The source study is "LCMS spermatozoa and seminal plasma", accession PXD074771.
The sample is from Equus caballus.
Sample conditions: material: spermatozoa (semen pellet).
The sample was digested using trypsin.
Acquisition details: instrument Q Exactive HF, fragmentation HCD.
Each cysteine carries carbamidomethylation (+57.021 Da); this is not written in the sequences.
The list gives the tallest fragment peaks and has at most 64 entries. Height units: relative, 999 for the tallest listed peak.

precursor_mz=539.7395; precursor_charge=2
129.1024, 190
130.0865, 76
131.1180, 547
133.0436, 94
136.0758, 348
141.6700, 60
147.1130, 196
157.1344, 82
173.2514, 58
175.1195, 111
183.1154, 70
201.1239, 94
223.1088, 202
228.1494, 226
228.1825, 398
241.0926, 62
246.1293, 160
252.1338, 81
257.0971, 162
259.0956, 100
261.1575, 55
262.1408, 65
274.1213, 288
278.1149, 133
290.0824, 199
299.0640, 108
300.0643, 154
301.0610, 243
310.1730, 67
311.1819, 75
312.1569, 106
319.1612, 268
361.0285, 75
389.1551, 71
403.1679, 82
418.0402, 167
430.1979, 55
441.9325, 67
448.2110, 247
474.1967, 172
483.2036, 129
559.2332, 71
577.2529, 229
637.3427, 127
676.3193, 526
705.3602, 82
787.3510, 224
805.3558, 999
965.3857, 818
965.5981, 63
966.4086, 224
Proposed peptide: LCEVEEGDK (0.80); alternatively ICEVEEGDK (0.15)
The sequence fits with Ile and with Leu.
Precursor neutral mass: 1077.464 Da
Annotated peaks (best match): y1+ 147.1130 | y2+ 262.1408 | y3+ 319.1612 | y4+ 448.2110 | y5+ 577.2529 | y6+ 676.3193 | y7+ 805.3558 | y8+ 965.3857 | y8++ 483.2036 | b2+ 274.1213 | b3+ 403.1679 | y1-H2O+ 129.1024 | y1-NH3+ 130.0865 | y4-H2O+ 430.1979 | y5-H2O+ 559.2332 | y7-H2O+ 787.3510 | y8-H2O++ 474.1967 | a2+ 246.1293 | internal EE 259.0956 | internal CE 290.0824 | imm(C(cam)) 133.0436